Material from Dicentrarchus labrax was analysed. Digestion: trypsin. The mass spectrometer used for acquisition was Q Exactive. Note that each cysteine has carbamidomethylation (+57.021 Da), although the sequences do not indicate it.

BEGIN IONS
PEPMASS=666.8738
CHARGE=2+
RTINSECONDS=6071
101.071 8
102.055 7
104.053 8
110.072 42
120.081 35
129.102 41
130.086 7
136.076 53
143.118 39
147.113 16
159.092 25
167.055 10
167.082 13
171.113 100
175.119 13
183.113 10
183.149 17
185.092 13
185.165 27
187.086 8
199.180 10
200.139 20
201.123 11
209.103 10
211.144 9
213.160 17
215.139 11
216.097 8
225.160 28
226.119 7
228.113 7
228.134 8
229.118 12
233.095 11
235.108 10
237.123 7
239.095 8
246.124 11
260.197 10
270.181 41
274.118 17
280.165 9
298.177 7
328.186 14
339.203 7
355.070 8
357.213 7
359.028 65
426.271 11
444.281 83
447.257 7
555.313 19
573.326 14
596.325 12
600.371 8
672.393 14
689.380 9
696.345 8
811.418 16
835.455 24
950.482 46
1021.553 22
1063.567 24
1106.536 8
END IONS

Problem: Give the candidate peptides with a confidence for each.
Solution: VAVLDYVEPSLK
Confidence in the match: 99%

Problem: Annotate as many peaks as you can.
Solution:
- 147.113: y1
- 260.197: y2
- 444.281: y4
- 573.326: y5
- 672.393: y6
- 835.455: y7
- 950.482: y8
- 1063.567: y9
- 171.113: b2
- 270.181: b3
- 129.102: y1-H2O
- 130.086: y1-NH3
- 426.271: y4-H2O
- 555.313: y5-H2O
- 328.186: y6-NH3^2
- 143.118: a2
- 167.082: internal-PS-H2O
- 183.113: internal-SL-H2O
- 185.092: internal-PS
- 185.165: internal-VL-CO
- 201.123: internal-SL
- 213.160: internal-VL
- 229.118: internal-LD
- 280.165: internal-PSL-H2O
- 298.177: internal-PSL
- 102.055: immonium E
- 136.076: immonium Y

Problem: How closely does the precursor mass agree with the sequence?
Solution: Since the calculated m/z is 666.8741, the error works out to -0.5 ppm.

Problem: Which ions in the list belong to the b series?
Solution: b2 and b3.

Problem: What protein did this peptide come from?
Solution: thioredoxin-disulfide reductase (NADPH) (txnrd2.2, A0A8C4IBL4), residues 57 to 68.